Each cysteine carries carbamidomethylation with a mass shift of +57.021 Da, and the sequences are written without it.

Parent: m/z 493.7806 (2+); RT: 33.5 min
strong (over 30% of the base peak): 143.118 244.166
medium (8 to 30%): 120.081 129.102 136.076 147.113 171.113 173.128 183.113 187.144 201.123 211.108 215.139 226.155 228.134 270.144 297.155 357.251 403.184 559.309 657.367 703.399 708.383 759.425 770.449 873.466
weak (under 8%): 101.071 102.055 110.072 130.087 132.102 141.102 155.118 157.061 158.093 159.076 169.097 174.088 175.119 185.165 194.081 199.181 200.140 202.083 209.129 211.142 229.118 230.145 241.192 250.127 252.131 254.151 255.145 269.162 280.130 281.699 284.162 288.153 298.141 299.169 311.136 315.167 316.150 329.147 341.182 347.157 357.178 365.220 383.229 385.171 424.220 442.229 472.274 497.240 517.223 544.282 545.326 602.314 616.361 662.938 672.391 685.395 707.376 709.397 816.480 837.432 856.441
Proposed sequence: LNSISDLPK
ID confidence: confident
Modified residues: none
Formula: C43H75N11O15
Share of listed intensity explained: 47%
Protein: Transcriptional regulator (TPE_0037, S5ZR81)
Protein positions: 162-170
Stretches of unproven order: none
Matched peaks: 129.102 y1-H2O | 130.087 y1-NH3 | 147.113 y1 | 200.140 a2 | 211.108 b2-NH3 | 226.155 y2-H2O | 228.134 b2 | 244.166 y2 | 270.144 int SIS-H2O | 288.153 int SIS | 297.155 b3-H2O | 298.141 b3-NH3 | 315.167 b3 | 316.150 int ISD | 357.251 y3 | 403.184 int SISD | 472.274 y4 | 559.309 y5 | 672.391 y6 | 759.425 y7 | 856.441 y8-NH3 | 873.466 y8

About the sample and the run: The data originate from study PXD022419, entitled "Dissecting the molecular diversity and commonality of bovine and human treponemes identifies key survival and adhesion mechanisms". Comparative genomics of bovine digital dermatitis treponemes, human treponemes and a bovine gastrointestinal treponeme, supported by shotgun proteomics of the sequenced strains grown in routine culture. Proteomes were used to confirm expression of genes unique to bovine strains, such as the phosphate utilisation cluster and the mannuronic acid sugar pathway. Conditions of this sample: organism: Treponema pedis; material: cell pellet. For digestion, trypsin was used. Acquisition was done on Q Exactive.